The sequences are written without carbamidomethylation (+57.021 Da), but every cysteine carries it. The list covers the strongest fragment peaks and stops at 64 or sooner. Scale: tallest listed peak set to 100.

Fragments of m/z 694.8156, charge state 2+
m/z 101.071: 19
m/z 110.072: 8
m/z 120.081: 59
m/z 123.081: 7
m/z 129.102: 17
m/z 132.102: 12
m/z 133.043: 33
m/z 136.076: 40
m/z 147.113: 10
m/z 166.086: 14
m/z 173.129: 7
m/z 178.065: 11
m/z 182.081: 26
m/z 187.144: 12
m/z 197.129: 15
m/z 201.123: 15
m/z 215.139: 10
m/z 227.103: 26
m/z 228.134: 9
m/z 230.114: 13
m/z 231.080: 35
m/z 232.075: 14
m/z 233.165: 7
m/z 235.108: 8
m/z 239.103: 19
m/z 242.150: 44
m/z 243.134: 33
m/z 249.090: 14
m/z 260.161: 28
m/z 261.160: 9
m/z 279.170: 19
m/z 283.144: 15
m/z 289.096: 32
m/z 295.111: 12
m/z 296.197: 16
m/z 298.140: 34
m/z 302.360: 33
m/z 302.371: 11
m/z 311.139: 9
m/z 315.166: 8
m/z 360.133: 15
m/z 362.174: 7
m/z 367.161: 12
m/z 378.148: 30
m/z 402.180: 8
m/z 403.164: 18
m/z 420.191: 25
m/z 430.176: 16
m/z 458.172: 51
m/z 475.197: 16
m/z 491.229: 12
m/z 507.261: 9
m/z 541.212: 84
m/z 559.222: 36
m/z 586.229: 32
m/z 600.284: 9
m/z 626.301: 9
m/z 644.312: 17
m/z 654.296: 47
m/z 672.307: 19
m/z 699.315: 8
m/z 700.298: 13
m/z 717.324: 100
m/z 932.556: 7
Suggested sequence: YFM(+15.99)TIPEACQL
Confidence: 0.99
PTMs: oxidation on M3
Precursor error: +1.0 ppm
Matched intensity: 74%
Backbone bonds with an ion: 8 of 10
Peak assignments: 717.324 y6, 541.212 b4-H2O, 120.081 immonium F, 458.172 b3, 654.296 b5-H2O, 242.150 y2-H2O, 136.076 immonium Y, 559.222 b4, 231.080 M(+15.99)T-H2O internal, 298.140 PEA internal, 243.134 y2-NH3, 133.043 immonium C(cam), 586.229 PEACQ internal, 289.096 CQ internal, 260.161 y2, 227.103 PE internal, 420.191 y3, 101.071 immonium Q, 672.307 b5, 403.164 y3-NH3, 644.312 a5, 430.176 a3, 197.129 TI-H2O internal, 360.133 ACQ internal, 283.144 a2, 249.090 M(+15.99)T internal, 232.075 AC internal, 700.298 y6-NH3, 187.144 TI-CO internal, 132.102 y1, 491.229 y4, 295.111 FM(+15.99) internal, 215.139 TI internal, 311.139 b2, 402.180 y3-H2O, 699.315 y6-H2O, 362.174 M(+15.99)TI internal

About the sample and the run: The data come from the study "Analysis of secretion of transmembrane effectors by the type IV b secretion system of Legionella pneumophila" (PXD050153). This sample is of Legionella pneumophila origin. Enzymatic digestion was performed using trypsin. Peptides were fragmented with HCD and the spectra were recorded on Q Exactive.